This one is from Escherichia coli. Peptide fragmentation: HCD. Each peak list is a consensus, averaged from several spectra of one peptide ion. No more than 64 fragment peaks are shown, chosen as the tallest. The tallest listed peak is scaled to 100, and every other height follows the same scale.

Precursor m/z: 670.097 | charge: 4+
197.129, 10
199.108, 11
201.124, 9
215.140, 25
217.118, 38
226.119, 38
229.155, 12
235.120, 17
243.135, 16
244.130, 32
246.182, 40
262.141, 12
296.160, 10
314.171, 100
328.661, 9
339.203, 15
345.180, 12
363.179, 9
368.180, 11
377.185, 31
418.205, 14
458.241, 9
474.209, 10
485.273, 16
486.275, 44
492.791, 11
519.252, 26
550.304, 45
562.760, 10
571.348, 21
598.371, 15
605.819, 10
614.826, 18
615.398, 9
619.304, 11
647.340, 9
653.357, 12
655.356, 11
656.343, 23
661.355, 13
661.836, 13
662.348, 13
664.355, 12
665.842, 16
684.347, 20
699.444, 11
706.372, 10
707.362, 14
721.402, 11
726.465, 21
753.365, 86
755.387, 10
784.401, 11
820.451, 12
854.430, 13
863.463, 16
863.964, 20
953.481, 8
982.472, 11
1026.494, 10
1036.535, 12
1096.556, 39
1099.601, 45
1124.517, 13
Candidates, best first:
1. TRILNKPMNMQLLGDAQPHTGGER 0.90
Bonds covered: 11 of 23
Protein match: ATP-dependent RNA helicase DeaD (deaD, P0A9P6)
Protein's organism: Escherichia coli
Peak identities: y4 = 418.205, y5 = 519.252, y6^2 = 328.661, y7 = 753.365, y7^2 = 377.185, y11 = 1124.517, y11^2 = 562.760, y12^2 = 619.304, y22^4 = 605.819, b5 = 598.371, b6 = 726.465, b11^2 = 664.355, b15^2 = 863.463, y7-H2O^2 = 368.180, b11-H2O^2 = 655.356, precursor-NH3^4 = 665.842, int QPH = 363.179, int MQLL = 486.275, b15^2+i = 863.964